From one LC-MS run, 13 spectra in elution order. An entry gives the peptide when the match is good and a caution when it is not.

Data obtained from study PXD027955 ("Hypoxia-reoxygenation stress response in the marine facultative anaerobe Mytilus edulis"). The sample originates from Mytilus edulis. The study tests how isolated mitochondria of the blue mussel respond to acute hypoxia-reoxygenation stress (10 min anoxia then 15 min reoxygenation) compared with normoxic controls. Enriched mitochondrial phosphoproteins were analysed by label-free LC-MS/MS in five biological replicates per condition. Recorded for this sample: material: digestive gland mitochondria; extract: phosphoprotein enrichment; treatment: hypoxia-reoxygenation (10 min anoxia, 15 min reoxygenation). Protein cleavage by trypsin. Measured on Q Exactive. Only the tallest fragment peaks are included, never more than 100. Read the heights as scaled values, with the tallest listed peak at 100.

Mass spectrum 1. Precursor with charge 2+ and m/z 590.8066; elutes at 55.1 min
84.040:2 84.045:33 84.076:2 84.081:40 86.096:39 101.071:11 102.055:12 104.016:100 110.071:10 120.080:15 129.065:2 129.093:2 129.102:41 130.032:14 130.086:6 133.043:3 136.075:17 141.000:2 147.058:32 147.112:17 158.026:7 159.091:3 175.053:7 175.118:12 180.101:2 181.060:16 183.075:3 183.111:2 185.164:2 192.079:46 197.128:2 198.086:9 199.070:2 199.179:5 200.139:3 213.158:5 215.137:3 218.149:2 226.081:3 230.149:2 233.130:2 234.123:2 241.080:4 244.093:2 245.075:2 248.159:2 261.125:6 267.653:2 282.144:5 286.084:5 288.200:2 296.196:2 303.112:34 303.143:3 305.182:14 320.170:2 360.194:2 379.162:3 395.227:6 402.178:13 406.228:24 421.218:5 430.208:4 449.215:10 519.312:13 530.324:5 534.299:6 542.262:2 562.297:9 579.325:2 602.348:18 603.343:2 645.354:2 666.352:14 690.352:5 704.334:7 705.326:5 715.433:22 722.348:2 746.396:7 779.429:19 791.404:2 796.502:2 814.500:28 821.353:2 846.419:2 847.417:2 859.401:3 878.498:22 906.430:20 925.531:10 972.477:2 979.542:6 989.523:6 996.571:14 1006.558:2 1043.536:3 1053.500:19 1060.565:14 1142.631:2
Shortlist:
1) C(+71.04)QVLM(+15.99)ITGTK, 0.90
Mass error: -0.4 ppm
Explained intensity: 46%
Organism: Mytilus edulis
Annotation:
- 129.102: y1-18
- 84.081: imm K-17
- 86.096: imm L/I
- 303.112: b2
- 84.045: imm Q-17
- 147.058: a1
- 814.500: y8-64
- 406.228: y4
- 715.433: y7-64
- 878.498: y8
- 779.429: y7
- 602.348: y6-64
- 147.112: y1
- 666.352: y6
- 305.182: y3
- 519.312: y5
- 402.178: b3
- 101.071: imm Q
- 989.523: y9-17
- 130.086: y1-17
- 286.084: b2-17
- 859.401: b7-17
- 230.149: y2-18
- 1006.558: y9
- 360.194: VLM(+15.99) internal
- 248.159: y2

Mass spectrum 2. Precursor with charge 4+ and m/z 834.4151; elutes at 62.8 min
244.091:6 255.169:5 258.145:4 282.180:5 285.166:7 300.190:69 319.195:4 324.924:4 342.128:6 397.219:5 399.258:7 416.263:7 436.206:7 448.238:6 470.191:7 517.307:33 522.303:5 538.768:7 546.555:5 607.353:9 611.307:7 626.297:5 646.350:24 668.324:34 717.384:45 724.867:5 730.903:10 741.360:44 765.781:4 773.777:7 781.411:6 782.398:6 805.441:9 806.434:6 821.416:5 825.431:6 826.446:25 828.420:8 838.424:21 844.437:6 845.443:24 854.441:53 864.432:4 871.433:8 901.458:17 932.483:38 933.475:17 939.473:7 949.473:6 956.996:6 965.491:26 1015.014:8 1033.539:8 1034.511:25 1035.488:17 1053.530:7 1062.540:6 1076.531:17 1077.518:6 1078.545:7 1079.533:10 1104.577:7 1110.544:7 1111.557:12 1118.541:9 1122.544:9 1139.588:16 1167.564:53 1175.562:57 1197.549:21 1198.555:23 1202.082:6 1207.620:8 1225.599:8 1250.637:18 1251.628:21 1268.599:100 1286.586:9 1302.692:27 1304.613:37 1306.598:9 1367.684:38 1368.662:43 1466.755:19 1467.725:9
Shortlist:
1) RQPTGSNLPNGKPLPEDQVEGGESQAETLQR via the M+2 peak, 0.99
Explained intensity: 43%
Organism: Mytilus edulis
Annotation:
- 1175.562: y11
- 854.441: b8
- 717.384: y6
- 741.360: b7
- 932.483: y8
- 1304.613: y12
- 517.307: y4
- 965.491: b18^2
- 826.446: a8
- 845.443: y7
- 646.350: y5
- 1250.637: b12
- 933.475: b9-18
- 901.458: b17^2
- 1111.557: precursor^3
- 730.903: b14^2
- 1079.533: b20^2
- 1118.541: y10
- 1122.544: b11
- 1467.725: y28-17^2
- 607.353: PNGKPL internal
- 1286.586: y12-18
- 828.420: y7-17
- 1015.014: b19^2
- 416.263: y3
- 285.166: b2
- 1053.530: b30^3
- 956.996: b18-17^2
- 342.128: PED internal
- 244.091: EGG internal
- 397.219: PNGK internal

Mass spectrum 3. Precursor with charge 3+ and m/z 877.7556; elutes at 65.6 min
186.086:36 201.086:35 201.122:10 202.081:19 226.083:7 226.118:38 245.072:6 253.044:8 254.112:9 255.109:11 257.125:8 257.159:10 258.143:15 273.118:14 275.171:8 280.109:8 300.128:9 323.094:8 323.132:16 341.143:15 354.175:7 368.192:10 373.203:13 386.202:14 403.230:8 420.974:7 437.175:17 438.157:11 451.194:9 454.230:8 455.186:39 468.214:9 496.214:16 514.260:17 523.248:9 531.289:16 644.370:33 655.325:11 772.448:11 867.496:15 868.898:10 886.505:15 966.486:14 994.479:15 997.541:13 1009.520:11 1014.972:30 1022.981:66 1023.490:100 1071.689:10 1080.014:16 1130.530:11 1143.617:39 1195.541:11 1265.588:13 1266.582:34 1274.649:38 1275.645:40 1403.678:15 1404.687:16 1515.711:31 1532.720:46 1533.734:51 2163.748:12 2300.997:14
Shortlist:
1) EAANSLGGGQNVEEMEQNKLQQQK via the M+1 peak, 0.98
Explained intensity: 59%
Organism: Mytilus edulis
Annotation:
- 1023.490: y18^2 13C
- 1022.981: y18^2
- 1533.734: y12 13C
- 1532.720: y12
- 1275.645: y10 13C
- 455.186: b5-18
- 1143.617: y9
- 1274.649: y10
- 201.086: b2
- 644.370: y5
- 1515.711: y12-17
- 514.260: y4-17
- 1404.687: y11 13C
- 531.289: y4
- 258.143: y2-17
- 994.479: y17^2
- 886.505: y7
- 1403.678: y11
- 273.118: ANS internal
- 386.202: y3-17
- 997.541: y8-17
- 255.109: ANS-18 internal
- 257.159: y2-18
- 300.128: GQN internal
- 254.112: b3-18
- 275.171: y2
- 403.230: y3
- 257.125: AAN internal

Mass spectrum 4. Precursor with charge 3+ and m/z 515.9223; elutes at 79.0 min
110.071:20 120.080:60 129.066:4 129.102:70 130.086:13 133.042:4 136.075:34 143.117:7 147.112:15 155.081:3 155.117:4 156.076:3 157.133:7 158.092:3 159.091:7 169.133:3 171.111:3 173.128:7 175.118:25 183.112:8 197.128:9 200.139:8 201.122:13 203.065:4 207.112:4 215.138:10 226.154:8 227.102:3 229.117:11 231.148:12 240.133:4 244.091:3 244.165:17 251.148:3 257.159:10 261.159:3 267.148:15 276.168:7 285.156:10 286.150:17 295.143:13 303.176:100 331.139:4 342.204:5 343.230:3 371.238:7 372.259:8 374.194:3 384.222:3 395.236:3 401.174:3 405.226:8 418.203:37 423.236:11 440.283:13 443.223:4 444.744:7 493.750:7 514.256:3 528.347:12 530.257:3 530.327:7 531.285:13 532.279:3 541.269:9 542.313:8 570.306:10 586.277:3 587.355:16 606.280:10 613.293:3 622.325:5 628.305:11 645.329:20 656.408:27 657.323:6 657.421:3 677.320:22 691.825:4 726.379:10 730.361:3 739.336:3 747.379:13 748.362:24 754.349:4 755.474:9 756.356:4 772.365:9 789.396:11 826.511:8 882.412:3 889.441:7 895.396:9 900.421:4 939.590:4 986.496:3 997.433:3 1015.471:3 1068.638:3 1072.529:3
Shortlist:
1) KFFFSDQNIDQR via the M+1 peak, 0.99
Explained intensity: 35%
Organism: Mytilus edulis
Annotation:
- 303.176: y2
- 120.080: imm F
- 418.203: y3
- 175.118: y1
- 645.329: y5
- 286.150: y2-17
- 531.285: y4
- 628.305: y5-17
- 423.236: b3
- 570.306: b4
- 772.365: b6
- 405.226: b3-18
- 542.313: a4
- 276.168: b2
- 756.356: y6-17
- 900.421: b7
- 754.349: b6-18
- 997.433: b8-17
- 158.092: y1-17
- 401.174: y3-17
- 882.412: b7-18
- 514.256: y4-17

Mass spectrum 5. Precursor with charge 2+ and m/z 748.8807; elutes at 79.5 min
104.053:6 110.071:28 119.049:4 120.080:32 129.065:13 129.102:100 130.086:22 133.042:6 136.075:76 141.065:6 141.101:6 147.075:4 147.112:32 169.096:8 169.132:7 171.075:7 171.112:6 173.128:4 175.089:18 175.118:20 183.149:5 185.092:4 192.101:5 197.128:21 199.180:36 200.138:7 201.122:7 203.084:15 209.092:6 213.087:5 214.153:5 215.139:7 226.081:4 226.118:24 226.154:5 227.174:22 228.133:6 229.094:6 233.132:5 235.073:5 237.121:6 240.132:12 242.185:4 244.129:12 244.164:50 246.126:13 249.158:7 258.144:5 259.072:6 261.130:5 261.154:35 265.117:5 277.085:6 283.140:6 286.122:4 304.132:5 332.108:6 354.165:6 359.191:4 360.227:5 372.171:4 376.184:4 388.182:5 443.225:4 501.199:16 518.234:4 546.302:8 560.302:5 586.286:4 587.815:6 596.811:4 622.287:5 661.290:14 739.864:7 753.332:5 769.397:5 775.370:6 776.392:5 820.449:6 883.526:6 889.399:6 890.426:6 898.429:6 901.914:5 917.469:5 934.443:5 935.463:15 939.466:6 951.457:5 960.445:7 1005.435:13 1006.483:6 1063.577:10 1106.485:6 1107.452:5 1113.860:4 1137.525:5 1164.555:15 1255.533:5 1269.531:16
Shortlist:
1) MATEKDFLEAVNK via the M+1 peak, 0.99
Explained intensity: 31%
Annotation:
- 129.102: y1-18
- 261.154: y2
- 120.080: imm F
- 147.112: y1
- 130.086: y1-17
- 175.089: a2
- 203.084: b2
- 244.129: y2-17
- 1063.577: y9
- 739.864: precursor-17^2
- 104.053: imm M
- 820.449: y7
- 304.132: b3
- 917.469: y8-18
- 560.302: y5
- 360.227: y3
- 359.191: TEK internal
- 286.122: b3-18
- 596.811: y10^2
- 376.184: DFL internal

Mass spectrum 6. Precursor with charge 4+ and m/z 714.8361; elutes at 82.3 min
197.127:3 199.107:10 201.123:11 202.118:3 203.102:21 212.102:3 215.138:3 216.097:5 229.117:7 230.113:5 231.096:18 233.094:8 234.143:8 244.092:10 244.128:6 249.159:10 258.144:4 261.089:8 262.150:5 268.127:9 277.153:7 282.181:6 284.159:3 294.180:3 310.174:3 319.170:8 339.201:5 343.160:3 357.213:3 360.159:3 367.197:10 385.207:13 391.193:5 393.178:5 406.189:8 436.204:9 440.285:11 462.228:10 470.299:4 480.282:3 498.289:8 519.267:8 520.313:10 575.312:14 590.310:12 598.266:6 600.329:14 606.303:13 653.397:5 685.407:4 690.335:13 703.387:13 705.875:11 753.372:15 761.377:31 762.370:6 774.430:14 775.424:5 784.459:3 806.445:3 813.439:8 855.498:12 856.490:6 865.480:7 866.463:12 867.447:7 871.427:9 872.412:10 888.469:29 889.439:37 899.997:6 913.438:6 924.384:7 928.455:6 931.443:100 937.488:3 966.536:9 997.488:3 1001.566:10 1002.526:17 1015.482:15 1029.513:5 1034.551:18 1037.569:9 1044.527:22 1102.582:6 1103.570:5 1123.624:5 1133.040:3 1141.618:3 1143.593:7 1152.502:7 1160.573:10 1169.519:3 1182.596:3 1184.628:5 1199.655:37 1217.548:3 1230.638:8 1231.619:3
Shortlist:
1) TEMEVEEEQTKDEKNPALFGLSDSK via the M+2 peak, 0.45
2) TEMEVEEEQTKDEKN(+0.98)PALFGLSDSK via the M+1 peak, 0.45
Organism: Mytilus edulis
Annotation (top candidate):
- 203.102: a2
- 231.096: b2
- 1034.551: y10
- 753.372: y7
- 606.303: y6
- 866.463: y8
- 436.204: y4
- 234.143: y2
- 1182.596: y21^2
- 937.488: y9
- 1133.040: y20^2

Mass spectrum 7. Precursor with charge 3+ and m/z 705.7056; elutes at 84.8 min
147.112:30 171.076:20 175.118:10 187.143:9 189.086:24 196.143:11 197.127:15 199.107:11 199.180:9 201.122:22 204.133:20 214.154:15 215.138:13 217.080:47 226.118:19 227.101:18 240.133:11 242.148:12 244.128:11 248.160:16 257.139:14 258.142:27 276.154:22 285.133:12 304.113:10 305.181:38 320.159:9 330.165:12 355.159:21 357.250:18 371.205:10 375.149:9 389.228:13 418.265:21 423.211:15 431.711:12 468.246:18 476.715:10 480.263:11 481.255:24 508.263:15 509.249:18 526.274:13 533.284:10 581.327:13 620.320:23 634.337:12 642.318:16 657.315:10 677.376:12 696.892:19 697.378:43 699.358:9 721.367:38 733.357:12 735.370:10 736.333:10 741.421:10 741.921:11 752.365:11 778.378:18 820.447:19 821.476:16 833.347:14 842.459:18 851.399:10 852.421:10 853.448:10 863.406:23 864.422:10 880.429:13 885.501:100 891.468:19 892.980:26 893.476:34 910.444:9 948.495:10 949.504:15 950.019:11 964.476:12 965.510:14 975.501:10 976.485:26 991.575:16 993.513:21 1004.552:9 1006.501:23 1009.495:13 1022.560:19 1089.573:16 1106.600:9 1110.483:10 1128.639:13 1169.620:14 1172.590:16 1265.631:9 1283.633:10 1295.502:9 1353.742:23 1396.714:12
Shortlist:
1) TDITSDKPQHGITAFLIEK via the M+1 peak, 0.99
Explained intensity: 22%
Annotation:
- 217.080: b2
- 893.476: y16^2 13C
- 147.112: y1
- 258.142: y2-18
- 892.980: y16^2
- 189.086: a2
- 1353.742: y12
- 276.154: y2
- 842.459: y15^2
- 991.575: y9
- 821.476: y7
- 1128.639: y10
- 330.165: b3
- 677.376: y12^2
- 733.357: b14^2
- 741.921: y13^2 13C
- 975.501: b18-18^2
- 741.421: y13^2

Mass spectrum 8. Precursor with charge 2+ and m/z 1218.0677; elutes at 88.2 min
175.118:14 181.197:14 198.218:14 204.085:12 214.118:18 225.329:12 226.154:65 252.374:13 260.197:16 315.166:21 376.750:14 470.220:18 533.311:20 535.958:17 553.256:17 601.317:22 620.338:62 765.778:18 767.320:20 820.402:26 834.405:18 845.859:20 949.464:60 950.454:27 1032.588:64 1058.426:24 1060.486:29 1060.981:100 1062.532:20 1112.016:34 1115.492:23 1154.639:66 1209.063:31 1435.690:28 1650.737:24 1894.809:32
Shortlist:
1) VNTPKDEDTDEQIEAESSWLK via the M+1 peak, 0.99
Explained intensity: 44%
Organism: Mytilus edulis
Annotation:
- 1060.981: y18^2 13C
- 620.338: y5
- 949.464: y8
- 1894.809: y16
- 1209.063: precursor-17^2
- 1060.486: y18^2
- 1650.737: y14
- 1115.492: b10
- 315.166: b3
- 1062.532: y9
- 533.311: y4
- 214.118: b2
- 260.197: y2

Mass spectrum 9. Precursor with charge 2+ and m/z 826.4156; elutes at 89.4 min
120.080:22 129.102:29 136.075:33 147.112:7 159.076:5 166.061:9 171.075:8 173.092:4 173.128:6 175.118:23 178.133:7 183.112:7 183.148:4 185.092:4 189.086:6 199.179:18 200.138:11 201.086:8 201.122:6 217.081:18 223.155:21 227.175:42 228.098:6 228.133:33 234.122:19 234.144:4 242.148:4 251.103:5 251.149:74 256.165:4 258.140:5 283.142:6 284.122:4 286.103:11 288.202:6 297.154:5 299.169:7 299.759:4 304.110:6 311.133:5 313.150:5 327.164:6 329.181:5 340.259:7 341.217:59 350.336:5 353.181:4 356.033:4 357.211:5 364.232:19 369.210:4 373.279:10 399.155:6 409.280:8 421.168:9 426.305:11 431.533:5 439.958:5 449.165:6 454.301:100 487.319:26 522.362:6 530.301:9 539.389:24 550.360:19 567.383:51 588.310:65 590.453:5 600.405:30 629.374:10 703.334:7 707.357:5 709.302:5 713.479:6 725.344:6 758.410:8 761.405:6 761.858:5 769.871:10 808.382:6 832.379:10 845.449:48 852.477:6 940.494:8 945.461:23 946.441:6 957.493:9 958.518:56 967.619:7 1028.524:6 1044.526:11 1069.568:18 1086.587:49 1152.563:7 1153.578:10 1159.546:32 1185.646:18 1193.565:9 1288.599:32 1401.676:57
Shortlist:
1) LHLEDVLEDSPQTR, 0.90
Mass error: -2.8 ppm
Explained intensity: 26%
Annotation:
- 251.149: b2
- 588.310: y5
- 1401.676: y12
- 1159.546: y10
- 1288.599: y11
- 945.461: y8
- 175.118: y1
- 223.155: a2
- 364.232: b3
- 1044.526: y9
- 832.379: y7
- 769.871: y13^2
- 703.334: y6
- 327.164: PQT internal
- 313.150: SPQ internal

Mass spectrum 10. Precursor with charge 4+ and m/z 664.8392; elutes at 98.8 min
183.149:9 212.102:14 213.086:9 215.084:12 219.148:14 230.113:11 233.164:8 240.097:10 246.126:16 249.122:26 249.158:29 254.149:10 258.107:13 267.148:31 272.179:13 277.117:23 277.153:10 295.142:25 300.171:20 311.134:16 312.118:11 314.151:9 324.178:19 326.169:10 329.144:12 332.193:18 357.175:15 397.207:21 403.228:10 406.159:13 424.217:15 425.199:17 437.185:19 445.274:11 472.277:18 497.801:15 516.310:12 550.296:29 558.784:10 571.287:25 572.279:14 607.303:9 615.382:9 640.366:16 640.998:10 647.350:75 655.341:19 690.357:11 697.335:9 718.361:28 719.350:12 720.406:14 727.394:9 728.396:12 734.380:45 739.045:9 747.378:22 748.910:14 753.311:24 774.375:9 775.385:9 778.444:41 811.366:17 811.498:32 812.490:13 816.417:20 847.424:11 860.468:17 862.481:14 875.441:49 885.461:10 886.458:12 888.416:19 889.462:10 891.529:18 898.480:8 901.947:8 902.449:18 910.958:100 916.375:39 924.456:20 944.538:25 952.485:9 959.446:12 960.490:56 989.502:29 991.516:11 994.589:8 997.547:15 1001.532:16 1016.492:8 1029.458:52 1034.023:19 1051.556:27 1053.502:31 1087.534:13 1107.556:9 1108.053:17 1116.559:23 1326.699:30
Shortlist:
1) QEAIFFVAGTSREEVEKSPFVER via the M+1 peak, 0.99
Explained intensity: 34%
Organism: Mytilus edulis
Annotation:
- 910.958: y16^2
- 647.350: y5
- 960.490: y17^2
- 875.441: y15^2
- 734.380: y6
- 550.296: y4
- 571.287: b5-18
- 1034.023: y18^2
- 324.178: y5^2
- 902.449: y16-17^2
- 332.193: AIF internal
- 1108.053: y19^2 13C
- 425.199: b4-17
- 311.134: b3-18
- 424.217: b4-18
- 862.481: y7
- 258.107: b2
- 329.144: b3
- 991.516: y8
- 230.113: a2
- 312.118: b3-17
- 403.228: y3
- 240.097: b2-18
- 1107.556: y19^2
- 774.375: b14-18^2
- 952.485: b17-18^2
- 901.947: y16-18^2

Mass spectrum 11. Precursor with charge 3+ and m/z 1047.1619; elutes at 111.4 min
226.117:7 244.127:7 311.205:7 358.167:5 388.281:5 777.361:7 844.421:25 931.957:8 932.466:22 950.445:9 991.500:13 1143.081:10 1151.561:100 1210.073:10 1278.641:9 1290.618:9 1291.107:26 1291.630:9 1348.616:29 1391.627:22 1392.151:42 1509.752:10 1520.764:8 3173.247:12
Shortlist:
1) VGSISDYDPINDRWGSVTGQ(+0.98)FSAGTQQPR, 0.15
2) VGSISDYDPIN(+0.98)DRWGSVTGQFSAGTQQPR, 0.10
Annotation (top candidate):
- 1392.151: y25^2
- 1348.616: y24^2
- 1291.107: y23^2
- 844.421: y8
- 932.466: y17^2
- 991.500: y9
- 244.127: b3
- 226.117: b3-18

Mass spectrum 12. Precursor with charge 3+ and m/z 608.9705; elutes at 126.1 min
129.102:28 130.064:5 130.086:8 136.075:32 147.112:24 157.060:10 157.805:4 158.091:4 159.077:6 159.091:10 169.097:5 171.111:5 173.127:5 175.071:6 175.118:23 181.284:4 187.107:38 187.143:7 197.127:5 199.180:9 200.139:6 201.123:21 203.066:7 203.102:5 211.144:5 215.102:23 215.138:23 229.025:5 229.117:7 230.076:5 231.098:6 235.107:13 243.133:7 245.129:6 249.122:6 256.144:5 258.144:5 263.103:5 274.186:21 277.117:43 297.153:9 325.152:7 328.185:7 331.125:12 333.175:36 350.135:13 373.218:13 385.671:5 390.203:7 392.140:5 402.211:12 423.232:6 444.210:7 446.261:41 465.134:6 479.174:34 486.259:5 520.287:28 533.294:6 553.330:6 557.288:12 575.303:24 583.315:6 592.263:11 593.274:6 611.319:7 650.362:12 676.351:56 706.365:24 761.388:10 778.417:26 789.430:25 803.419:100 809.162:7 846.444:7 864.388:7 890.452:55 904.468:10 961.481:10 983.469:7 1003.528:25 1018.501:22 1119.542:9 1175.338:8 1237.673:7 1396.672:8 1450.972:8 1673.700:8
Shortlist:
1) SDFEILTGGDLTEIGEK via the M+1 peak, 0.99
Explained intensity: 32%
Annotation:
- 676.351: y6
- 446.261: y4
- 333.175: y3
- 479.174: b4
- 129.102: y1-18
- 789.430: y7
- 575.303: y5
- 147.112: y1
- 1018.501: y10
- 350.135: b3
- 557.288: y5-18
- 331.125: TGGD internal
- 592.263: b5
- 961.481: y9
- 904.468: y8
- 1119.542: y11
- 130.086: y1-17
- 203.066: b2
- 390.203: FEI internal
- 175.071: a2
- 230.076: GGD internal
- 258.144: y2-18

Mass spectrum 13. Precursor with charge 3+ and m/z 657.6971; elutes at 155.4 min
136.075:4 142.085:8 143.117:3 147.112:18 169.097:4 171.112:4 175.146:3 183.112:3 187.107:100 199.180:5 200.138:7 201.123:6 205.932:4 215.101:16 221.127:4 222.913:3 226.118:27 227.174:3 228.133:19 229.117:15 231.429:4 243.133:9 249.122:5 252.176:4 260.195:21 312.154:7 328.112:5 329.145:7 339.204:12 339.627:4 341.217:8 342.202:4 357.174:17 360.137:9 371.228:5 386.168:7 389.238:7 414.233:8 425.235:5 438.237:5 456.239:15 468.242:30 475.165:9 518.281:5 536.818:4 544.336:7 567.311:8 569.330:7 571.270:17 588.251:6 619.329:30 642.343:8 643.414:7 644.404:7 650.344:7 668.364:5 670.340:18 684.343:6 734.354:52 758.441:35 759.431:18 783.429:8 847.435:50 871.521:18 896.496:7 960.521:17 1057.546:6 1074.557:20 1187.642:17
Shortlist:
1) DVGGLEVLINLLDTEEIK via the M+1 peak, 0.99
Explained intensity: 64%
Organism: Mytilus edulis
Annotation:
- 187.107: a2
- 734.354: y6
- 847.435: y7
- 619.329: y5
- 260.195: y2
- 1074.557: y9
- 228.133: IN internal
- 670.340: b7
- 147.112: y1
- 960.521: y8
- 571.270: b6
- 1187.642: y10
- 357.174: GGLE internal
- 215.101: b2
- 229.117: EV internal
- 475.165: DTEE internal
- 360.137: TEE internal
- 243.133: LE internal
- 642.343: a7
- 341.217: LIN internal
- 783.429: b8
- 329.145: b4
- 896.496: b9
- 200.138: IN-28 internal
- 389.238: y3
- 1057.546: y9-17
- 201.123: EV-28 internal
- 371.228: y3-18
- 518.281: y4
- 199.180: LI-28 internal
- 342.202: LEV internal
- 171.112: GL internal
- 227.174: LI internal
- 143.117: GL-28 internal